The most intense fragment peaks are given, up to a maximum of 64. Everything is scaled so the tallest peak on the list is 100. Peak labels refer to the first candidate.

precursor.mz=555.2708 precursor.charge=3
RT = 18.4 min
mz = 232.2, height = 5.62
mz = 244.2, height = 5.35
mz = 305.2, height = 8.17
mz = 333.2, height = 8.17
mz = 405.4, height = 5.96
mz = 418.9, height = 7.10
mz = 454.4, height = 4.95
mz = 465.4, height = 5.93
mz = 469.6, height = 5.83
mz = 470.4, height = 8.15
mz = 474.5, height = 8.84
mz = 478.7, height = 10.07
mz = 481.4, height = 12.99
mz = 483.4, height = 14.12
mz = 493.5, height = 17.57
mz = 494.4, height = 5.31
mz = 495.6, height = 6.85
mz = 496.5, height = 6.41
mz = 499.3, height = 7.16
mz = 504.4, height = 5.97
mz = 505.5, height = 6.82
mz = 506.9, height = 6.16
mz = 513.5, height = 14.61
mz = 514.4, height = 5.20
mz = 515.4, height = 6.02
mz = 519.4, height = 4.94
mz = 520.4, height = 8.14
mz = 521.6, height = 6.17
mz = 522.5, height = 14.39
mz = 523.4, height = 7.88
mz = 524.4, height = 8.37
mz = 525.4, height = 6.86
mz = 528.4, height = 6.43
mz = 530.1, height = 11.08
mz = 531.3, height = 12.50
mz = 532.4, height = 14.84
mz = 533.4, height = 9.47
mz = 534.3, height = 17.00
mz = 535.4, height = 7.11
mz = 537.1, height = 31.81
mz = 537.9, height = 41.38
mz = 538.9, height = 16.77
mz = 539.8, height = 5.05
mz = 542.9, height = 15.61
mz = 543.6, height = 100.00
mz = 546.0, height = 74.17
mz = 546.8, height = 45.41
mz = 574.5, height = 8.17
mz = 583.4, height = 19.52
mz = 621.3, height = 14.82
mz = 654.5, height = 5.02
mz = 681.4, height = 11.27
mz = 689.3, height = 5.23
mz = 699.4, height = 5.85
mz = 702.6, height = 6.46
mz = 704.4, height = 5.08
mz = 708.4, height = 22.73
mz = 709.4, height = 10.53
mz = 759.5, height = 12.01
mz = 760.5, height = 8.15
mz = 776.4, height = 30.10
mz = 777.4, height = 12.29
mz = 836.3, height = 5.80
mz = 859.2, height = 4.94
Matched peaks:
  534.3 y4
  621.3 y5
  708.4 y6
  836.3 y7
  418.9 y7^2+
  483.4 y8^2+
  583.4 y10^2+
  499.3 b4
  699.4 b6
  478.7 b8^2+
  522.5 b9^2+
  702.6 b12^2+
  759.5 b13^2+
  481.4 b4-H2O
  681.4 b6-H2O
  513.5 b9-H2O^2+
  535.4 y4 isotope
  709.4 y6 isotope
ID: EKQIAEEQSSC[Propionamide]VNK (75%)
Measured neutral mass: 1662.791 Da

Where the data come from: Sampled organism(s): Magallana gigas. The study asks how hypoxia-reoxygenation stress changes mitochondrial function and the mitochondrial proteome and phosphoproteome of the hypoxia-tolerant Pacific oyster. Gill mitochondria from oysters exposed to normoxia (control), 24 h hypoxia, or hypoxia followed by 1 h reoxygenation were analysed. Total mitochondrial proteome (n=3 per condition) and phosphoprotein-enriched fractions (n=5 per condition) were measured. Sample details: material: gill mitochondria; extract: phosphoprotein-enriched mitochondrial proteins. The protease here was trypsin. Fragmentation type: CID. Fragments were measured at unit resolution, so match them within 0.5 m/z.